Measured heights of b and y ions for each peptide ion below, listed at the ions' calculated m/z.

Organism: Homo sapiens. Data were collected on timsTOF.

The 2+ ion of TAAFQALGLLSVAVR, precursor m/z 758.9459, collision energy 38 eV
```text
244.129,"46" b3
274.187,"28" y2
345.224,"45" y3
391.198,"44" b4
444.293,"63" y4
519.256,"21" b5
531.325,"47" y5
590.293,"57" b6
644.409,"62" y6
703.377,"22" b7
757.493,"32" y7
760.399,"39" b8
814.515,"75" y8
873.483,"32" b9
927.599,"100" y9
998.636,"36" y10
1126.694,"29" y11
1273.763,"36" y12
1344.800,"15" y13
```

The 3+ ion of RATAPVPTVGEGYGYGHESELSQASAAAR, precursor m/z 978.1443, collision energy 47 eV
```text
475.262,"33" y5
540.296,"48" b11 2+
596.352,"42" b6
761.390,"100" y8
794.452,"9" b8
857.421,"54" b17 2+
893.520,"39" b9
1003.517,"7" y10
1079.584,"15" b11
1086.521,"66" b21 2+
1169.041,"55" y23 2+
1308.620,"23" b26 2+
1356.650,"29" y13
```

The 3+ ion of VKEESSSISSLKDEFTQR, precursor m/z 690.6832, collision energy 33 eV
```text
303.178,"56" y2
357.213,"50" b3
404.225,"81" y3
462.233,"64" y7 2+
486.256,"100" b4
517.754,"30" b10 2+
551.294,"50" y4
562.291,"80" y9 2+
605.807,"67" y10 2+
680.336,"47" y5
695.857,"76" b13 2+
747.352,"49" b7
749.381,"83" y13 2+
792.897,"69" y14 2+
795.363,"99" y6
857.418,"92" y15 2+
884.436,"8" b16 2+
921.939,"91" y16 2+
923.458,"64" y7
985.987,"35" y17 2+
1034.500,"33" b10
1036.542,"26" y8
1123.574,"44" y9
1210.606,"74" y10
```

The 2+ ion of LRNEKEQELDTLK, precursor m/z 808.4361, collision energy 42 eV
```text
361.245,"100" y3
476.271,"31" y4
589.356,"67" y5
641.373,"65" b5
770.416,"32" b6
975.499,"62" y8
1027.517,"81" b8
```

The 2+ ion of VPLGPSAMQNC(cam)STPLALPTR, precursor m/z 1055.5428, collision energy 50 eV
```text
310.213,"80" b3
486.303,"39" y4
557.341,"34" y5
753.396,"6" b8
767.477,"30" y7
1229.631,"100" y11
```

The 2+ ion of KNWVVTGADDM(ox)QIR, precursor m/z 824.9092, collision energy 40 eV
```text
175.119,"92" y1
528.293,"64" b4
563.297,"93" y4
627.361,"80" b5
728.409,"100" b6
864.388,"12" y7
921.409,"60" y8
971.495,"61" b9
1022.457,"67" y9
1086.521,"12" b10
1121.526,"64" y10
1406.673,"69" y12
```

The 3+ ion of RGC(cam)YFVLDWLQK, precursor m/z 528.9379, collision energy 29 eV
```text
388.255,"61" y3
537.224,"66" b4
574.335,"100" y4
684.292,"29" b5
689.362,"34" y5
802.446,"62" y6
```

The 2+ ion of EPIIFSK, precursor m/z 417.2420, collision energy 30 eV
```text
234.145,"42" y2
340.187,"100" b3
381.213,"35" y3
453.271,"100" b4
600.339,"34" b5
687.371,"26" b6
```

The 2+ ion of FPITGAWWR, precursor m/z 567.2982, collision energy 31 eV
```text
358.213,"67" b3
618.315,"100" y4
675.336,"57" y5
776.384,"46" y6
889.468,"56" y7
986.521,"26" y8
```

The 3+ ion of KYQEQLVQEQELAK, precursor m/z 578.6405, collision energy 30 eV
```text
331.234,"36" y3
420.224,"30" b3
423.222,"15" y7 2+
460.277,"25" y4
588.335,"34" y5
637.822,"35" b10 2+
677.325,"100" b5
717.378,"38" y6
790.409,"69" b6
845.436,"59" y7
889.478,"19" b7
944.505,"60" y8
1146.579,"32" b9
```

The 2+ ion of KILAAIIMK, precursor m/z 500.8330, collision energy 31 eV
```text
278.153,"63" y2
355.270,"37" b3
391.237,"53" y3
426.307,"27" b4
497.345,"45" b5
504.321,"39" y4
575.359,"53" y5
610.429,"41" b6
646.396,"68" y6
723.513,"9" b7
759.480,"74" y7
872.564,"100" y8
```